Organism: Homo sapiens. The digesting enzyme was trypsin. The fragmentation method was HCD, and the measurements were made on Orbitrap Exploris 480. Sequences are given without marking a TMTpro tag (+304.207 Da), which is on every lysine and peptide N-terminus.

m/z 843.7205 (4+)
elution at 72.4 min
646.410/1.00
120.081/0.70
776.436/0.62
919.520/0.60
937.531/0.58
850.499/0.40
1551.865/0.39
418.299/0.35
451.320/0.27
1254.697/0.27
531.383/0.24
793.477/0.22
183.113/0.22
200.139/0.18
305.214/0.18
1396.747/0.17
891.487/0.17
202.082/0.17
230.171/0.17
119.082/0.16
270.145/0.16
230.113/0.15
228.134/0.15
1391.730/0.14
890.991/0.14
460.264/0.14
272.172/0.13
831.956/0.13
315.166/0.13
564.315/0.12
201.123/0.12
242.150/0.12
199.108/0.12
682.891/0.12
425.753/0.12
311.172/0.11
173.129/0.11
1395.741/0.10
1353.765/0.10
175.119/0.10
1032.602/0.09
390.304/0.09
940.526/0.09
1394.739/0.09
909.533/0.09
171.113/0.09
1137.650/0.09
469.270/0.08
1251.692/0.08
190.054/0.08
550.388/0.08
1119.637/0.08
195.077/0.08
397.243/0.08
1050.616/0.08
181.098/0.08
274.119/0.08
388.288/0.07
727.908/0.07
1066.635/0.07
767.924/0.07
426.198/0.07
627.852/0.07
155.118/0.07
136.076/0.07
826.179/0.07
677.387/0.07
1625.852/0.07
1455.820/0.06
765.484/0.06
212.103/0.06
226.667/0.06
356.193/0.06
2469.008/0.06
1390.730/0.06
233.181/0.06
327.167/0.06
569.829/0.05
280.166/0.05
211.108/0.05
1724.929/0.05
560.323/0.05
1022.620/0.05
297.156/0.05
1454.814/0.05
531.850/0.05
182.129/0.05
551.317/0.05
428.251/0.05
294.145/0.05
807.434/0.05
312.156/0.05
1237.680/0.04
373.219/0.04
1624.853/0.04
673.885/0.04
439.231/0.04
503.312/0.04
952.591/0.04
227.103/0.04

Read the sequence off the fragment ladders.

The precursor has m/z 843.7205 and charge 4+, which gives a neutral mass of 3370.853 Da.

y ladder, starting at 19.018 for water plus a proton, read from the C-terminus:
y1 175.119: +156.101 = R
y2 272.172: +97.053 = P
y3 373.219: +101.047 = T
y5 952.591: +579.372 = tentatively F + K(+304.21), order unknown
y6 1066.635: +114.044 = N
y8 1254.697: +188.062 = tentatively G + M, or S + T, order unknown
y9 1353.765: +99.068 = V
y10 1454.814: +101.049 = T
y11 1551.865: +97.051 = P
Final y -> MH+: 1820.00 = an unread stretch

b series, reading in from the N-terminus, initial value a proton (1.007):
b1 418.299: +417.292 = L/I with the terminal +304.21
b2 531.383: +113.084 = L/I
b3 646.410: +115.027 = D
b4 793.477: +147.067 = F
b5 850.499: +57.022 = G
b6 937.531: +87.032 = S
b7 1050.616: +113.085 = L/I
b8 1137.650: +87.034 = S
b9 1251.692: +114.042 = N

From b 1251.692, y 1551.865 and the neutral mass: 569.31 = an unread stretch

So far the sequence reads LLDFGSLSN<569.31>PTV<188.062>N<579.372>TPR, with masses in place of the unread parts. Each L may be isoleucine.

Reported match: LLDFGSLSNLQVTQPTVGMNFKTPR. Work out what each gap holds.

LQVTQ weighs 569.317, for the gap of 569.31.
GM weighs 188.062, for the gap of 188.062.
FK[+304.2071] weighs 579.371, for the gap of 579.372.
The whole peptide comes to 3370.857 Da, against 3370.853 measured.

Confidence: 0.99
Assigned peaks:
immonium F	120.08
internal PT-CO	171.11
internal SL-CO	173.13
y1	175.12
internal PT-H2O	181.10
internal SL-H2O	183.11
internal PT	199.11
internal NL-CO	200.14
internal SL	201.12
internal SN	202.08
internal TQ-H2O	212.10
internal NL	228.13
internal TQ	230.11
internal LQ	242.15
y2	272.17
internal LSN-H2O	297.16
whole tag	305.21
internal LSN	315.17
internal TQP	327.17
y3-NH3	356.19
y3	373.22
a1	390.30
b1	418.30
internal LSNL	428.25
b2	531.38
y8^2	627.85
b3	646.41
y9^2	677.39
y10^2	727.91
a4	765.48
y11-NH3^2	767.92
y11^2	776.44
b4	793.48
y12-NH3^2	831.96
b5	850.50
y13^2	890.99
y13^2 M+1	891.49
a6	909.53
b6-H2O	919.52
b6	937.53
y14^2	940.53
y5	952.59
a7	1022.62
b7-H2O	1032.60
b7	1050.62
y6	1066.64
b8-H2O	1119.64
b8	1137.65
y8-NH3	1237.68
b9	1251.69
y8	1254.70
y9	1353.77
y10	1454.81
y10 M+1	1455.82
y11	1551.87